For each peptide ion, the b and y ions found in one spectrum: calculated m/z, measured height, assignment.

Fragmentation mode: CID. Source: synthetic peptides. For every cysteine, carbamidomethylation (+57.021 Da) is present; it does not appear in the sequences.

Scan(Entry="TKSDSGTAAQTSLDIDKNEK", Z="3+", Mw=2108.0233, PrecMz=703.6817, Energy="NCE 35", ions=[(230.150, 5, "b2"), (317.182, 1, "b3"), (373.706, 2, "y6^2+"), (374.677, 1, "b8^2+"), (390.198, 2, "y3"), (432.209, 3, "b4"), (518.293, 8, "y4"), (519.241, 4, "b5"), (531.277, 2, "y9^2+"), (576.262, 2, "b6"), (581.801, 3, "y10^2+"), (624.807, 2, "b13^2+"), (633.320, 5, "y5"), (645.830, 2, "y11^2+"), (677.310, 2, "b7"), (681.349, 3, "y12^2+"), (682.320, 3, "b14^2+"), (746.404, 3, "y6"), (748.347, 2, "b8"), (767.391, 2, "y14^2+"), (795.902, 6, "y15^2+"), (819.384, 3, "b9"), (839.418, 16, "y16^2+"), (861.431, 9, "y7"), (896.932, 13, "y17^2+"), (917.445, 2, "b18^2+"), (940.448, 100, "y18^2+"), (947.443, 3, "b10"), (974.515, 3, "y8"), (981.966, 2, "b19^2+"), (1061.547, 4, "y9"), (1135.523, 1, "b12"), (1162.595, 3, "y10"), (1363.634, 1, "b14")])

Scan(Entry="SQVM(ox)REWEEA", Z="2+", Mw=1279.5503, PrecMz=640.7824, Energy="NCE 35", ions=[(216.098, 6, "b2"), (219.098, 4, "y2"), (315.166, 4, "b3"), (348.140, 5, "y3"), (374.176, 2, "b6^2+"), (410.185, 2, "y6^2+"), (462.202, 5, "b4"), (467.216, 8, "b7^2+"), (483.703, 2, "y7^2+"), (531.737, 19, "b8^2+"), (533.237, 11, "y8^2+"), (534.219, 13, "y4"), (596.259, 100, "b9^2+"), (597.266, 57, "y9^2+"), (618.303, 23, "b5"), (663.262, 3, "y5"), (747.345, 19, "b6"), (819.363, 11, "y6"), (933.425, 40, "b7"), (966.399, 11, "y7"), (1062.467, 55, "b8"), (1065.467, 18, "y8")])

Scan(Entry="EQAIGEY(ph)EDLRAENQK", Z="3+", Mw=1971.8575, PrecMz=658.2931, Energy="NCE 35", ions=[(329.146, 1, "b3"), (429.743, 4, "y7^2+"), (442.230, 1, "b4"), (551.778, 1, "y9^2+"), (589.294, 1, "y5"), (673.293, 11, "y10^2+"), (728.311, 2, "b12^2+"), (737.814, 4, "y11^2+"), (766.325, 100, "y12^2+"), (822.867, 16, "y13^2+"), (849.854, 4, "b14^2+"), (858.479, 16, "y7")])

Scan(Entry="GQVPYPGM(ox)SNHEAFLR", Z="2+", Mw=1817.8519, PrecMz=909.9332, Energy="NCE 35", ions=[(506.309, 3, "y4"), (545.272, 4, "b5"), (635.351, 2, "y5"), (637.801, 31, "y11^2+"), (642.325, 2, "b6"), (657.283, 1, "b12^2+"), (719.333, 2, "y12^2+"), (767.859, 100, "y13^2+"), (772.410, 2, "y6"), (817.393, 14, "y14^2+"), (846.381, 4, "b8"), (886.453, 2, "y7"), (973.485, 3, "y8"), (1177.542, 2, "y10"), (1184.515, 1, "b11"), (1274.595, 29, "y11"), (1313.558, 2, "b12"), (1384.595, 2, "b13"), (1437.658, 1, "y12"), (1534.711, 12, "y13"), (1644.748, 2, "b15")])

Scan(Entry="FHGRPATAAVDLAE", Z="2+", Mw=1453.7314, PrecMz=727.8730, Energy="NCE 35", ions=[(285.135, 3, "b2"), (447.209, 2, "y4"), (455.238, 3, "b9^2+"), (498.257, 3, "b4"), (504.772, 5, "b10^2+"), (546.277, 1, "y5"), (562.286, 28, "b11^2+"), (618.828, 61, "b12^2+"), (654.346, 100, "b13^2+"), (666.347, 2, "b6"), (789.399, 2, "y8"), (838.432, 3, "b8"), (909.469, 4, "b9"), (957.489, 1, "y10"), (1008.537, 9, "b10"), (1123.564, 5, "b11"), (1170.611, 7, "y12"), (1236.648, 1, "b12")])

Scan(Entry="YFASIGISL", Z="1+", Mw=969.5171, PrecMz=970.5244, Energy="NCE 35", ions=[(311.139, 3, "b2"), (382.176, 6, "b3"), (389.239, 1, "y4"), (469.208, 5, "b4"), (502.324, 9, "y5"), (582.292, 17, "b5"), (589.356, 12, "y6"), (639.314, 18, "b6"), (660.393, 10, "y7"), (752.398, 62, "b7"), (839.430, 100, "b8")])

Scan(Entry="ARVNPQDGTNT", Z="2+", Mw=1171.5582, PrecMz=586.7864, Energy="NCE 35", ions=[(228.146, 10, "b2"), (327.214, 10, "b3"), (392.178, 10, "y4"), (441.257, 100, "b4"), (470.236, 25, "b9^2+"), (507.205, 25, "y5"), (527.257, 55, "b10^2+"), (538.310, 10, "b5"), (551.268, 5, "y10^2+"), (666.368, 20, "b6"), (732.316, 60, "y7"), (781.395, 35, "b7"), (838.417, 15, "b8"), (846.359, 5, "y8"), (939.464, 70, "b9"), (945.427, 5, "y9")])

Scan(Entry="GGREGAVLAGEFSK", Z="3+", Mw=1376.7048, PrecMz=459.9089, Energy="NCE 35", ions=[(271.151, 3, "b3"), (314.164, 7, "b7^2+"), (319.661, 13, "y6^2+"), (370.706, 47, "b8^2+"), (376.203, 32, "y7^2+"), (381.213, 2, "y3"), (400.194, 2, "b4"), (406.225, 100, "b9^2+"), (425.737, 3, "y8^2+"), (434.735, 6, "b10^2+"), (499.257, 2, "b11^2+"), (510.256, 3, "y4"), (528.253, 4, "b6"), (567.277, 67, "y5"), (572.791, 3, "b12^2+"), (616.307, 4, "b13^2+"), (627.321, 20, "b7"), (638.314, 45, "y6"), (740.405, 6, "b8"), (751.398, 10, "y7")])

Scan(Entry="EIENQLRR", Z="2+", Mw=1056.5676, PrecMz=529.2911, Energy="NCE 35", ions=[(175.119, 18, "y1"), (243.134, 4, "b2"), (286.685, 2, "y4^2+"), (331.220, 1, "y2"), (343.706, 84, "y5^2+"), (372.177, 2, "b3"), (408.228, 9, "y6^2+"), (442.235, 2, "b7^2+"), (444.304, 2, "y3"), (464.770, 100, "y7^2+"), (486.219, 3, "b4"), (572.363, 2, "y4"), (614.278, 2, "b5"), (686.406, 3, "y5"), (815.448, 2, "y6"), (883.463, 35, "b7"), (928.532, 1, "y7")])

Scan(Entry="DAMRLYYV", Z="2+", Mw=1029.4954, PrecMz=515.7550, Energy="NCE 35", ions=[(187.071, 3, "b2"), (281.150, 67, "y2"), (318.112, 2, "b3"), (375.684, 3, "b6^2+"), (422.723, 1, "y6^2+"), (444.213, 13, "y3"), (457.215, 96, "b7^2+"), (458.241, 1, "y7^2+"), (474.213, 7, "b4"), (557.297, 7, "y4"), (587.297, 16, "b5"), (713.398, 6, "y5"), (750.360, 100, "b6"), (844.439, 9, "y6"), (913.424, 66, "b7")])

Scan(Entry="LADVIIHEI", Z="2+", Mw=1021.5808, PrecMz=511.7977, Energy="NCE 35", ions=[(185.128, 14, "b2"), (261.145, 4, "y2"), (300.155, 17, "b3"), (312.689, 3, "y5^2+"), (362.224, 2, "y6^2+"), (381.729, 31, "b7^2+"), (398.203, 47, "y3"), (399.224, 44, "b4"), (419.737, 5, "y7^2+"), (446.250, 100, "b8^2+"), (455.256, 36, "y8^2+"), (512.308, 1, "b5"), (624.372, 48, "y5"), (625.392, 26, "b6"), (723.440, 10, "y6"), (762.451, 13, "b7"), (838.467, 49, "y7"), (891.493, 14, "b8"), (909.504, 7, "y8")])